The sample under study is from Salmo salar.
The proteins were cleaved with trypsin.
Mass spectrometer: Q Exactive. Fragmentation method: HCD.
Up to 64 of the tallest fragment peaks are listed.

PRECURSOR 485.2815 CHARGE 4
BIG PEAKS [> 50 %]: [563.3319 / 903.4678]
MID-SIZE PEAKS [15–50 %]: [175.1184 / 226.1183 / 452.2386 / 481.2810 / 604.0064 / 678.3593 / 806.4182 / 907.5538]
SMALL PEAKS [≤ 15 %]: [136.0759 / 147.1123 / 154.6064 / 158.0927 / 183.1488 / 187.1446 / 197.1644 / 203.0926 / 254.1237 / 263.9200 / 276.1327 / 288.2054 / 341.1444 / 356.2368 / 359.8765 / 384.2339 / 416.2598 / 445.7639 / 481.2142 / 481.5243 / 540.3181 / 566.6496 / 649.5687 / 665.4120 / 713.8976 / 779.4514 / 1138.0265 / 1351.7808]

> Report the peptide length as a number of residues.
16 amino acid residues.

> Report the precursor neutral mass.
The calculation (m/z − 1.00728) × 4 returns 1937.097 Da.

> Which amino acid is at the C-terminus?
Arginine [R].

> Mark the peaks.
175.1184 y1 | 288.2054 y2 | 416.2598 y3 | 563.3319 y4 | 678.3593 y5 | 806.4182 y6 | 903.4678 y7 | 452.2386 y7 2+ | 713.8976 y12 2+ | 604.0064 y15 3+ | 907.5538 b8 | 158.0927 y1-NH3 | 445.7639 b8-NH3 2+ | 226.1183 int PQ | 276.1327 int FQ | 341.1444 int PQD | 384.2339 int LNR

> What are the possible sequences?
  KLNRPLANKPQDFQIR (99%)

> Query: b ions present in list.
b8.

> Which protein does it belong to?
Myoferlin isoform X1 (LOC106578972, A0A1S3NED0), residues 183 to 198.

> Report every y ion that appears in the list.
y1, y2, y3, y4, y5, y6, y7, y12 and y15.

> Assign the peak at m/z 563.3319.
Peak m/z 563.3319 -> y4: the last 4 residues (FQIR), charge 1+.